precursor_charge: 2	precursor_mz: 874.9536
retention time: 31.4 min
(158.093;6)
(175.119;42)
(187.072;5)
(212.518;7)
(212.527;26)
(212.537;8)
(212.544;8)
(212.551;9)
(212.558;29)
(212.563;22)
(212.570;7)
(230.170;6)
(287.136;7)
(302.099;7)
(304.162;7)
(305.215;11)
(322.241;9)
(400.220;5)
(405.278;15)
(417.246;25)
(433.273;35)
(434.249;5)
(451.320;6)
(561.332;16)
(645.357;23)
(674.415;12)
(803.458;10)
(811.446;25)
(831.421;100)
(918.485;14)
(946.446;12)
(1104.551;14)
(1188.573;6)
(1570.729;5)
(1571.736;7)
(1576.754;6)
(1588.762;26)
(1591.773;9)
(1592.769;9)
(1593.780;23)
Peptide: [TMTpro]-QQLEDGEVEIER, near certain
Mods: a TMTpro tag on the N-terminus
Molecular formula: C67[13C]7H122N18[15N]2O28
Calculated monoisotopic mass: 1747.8913 Da
Mass error: +0.8 ppm
Explained intensity: 60%
Backbone bonds with an ion: 9 of 11
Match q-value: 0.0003
Neutral mass: 1747.893 Da
Order not shown by the fragments: G6-E7, V8-E9
Marked peaks:
175.119	y1
304.162	y2
417.246	y3
645.357	y5
831.421	y7
946.446	y8
1188.573	y10
433.273	b1
561.332	b2
674.415	b3
803.458	b4
918.485	b5
1104.551	b7
158.093	y1-17
287.136	y2-17
400.220	y3-17
405.278	a1
187.072	int(GE)
302.099	int(EDG)
305.215	tag ion

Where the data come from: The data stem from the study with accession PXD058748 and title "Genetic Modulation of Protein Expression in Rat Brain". The biological material was derived from Rattus norvegicus. Sample details: material: whole brain. Digestion: trypsin. MS/MS on Orbitrap Fusion, fragmentation by HCD.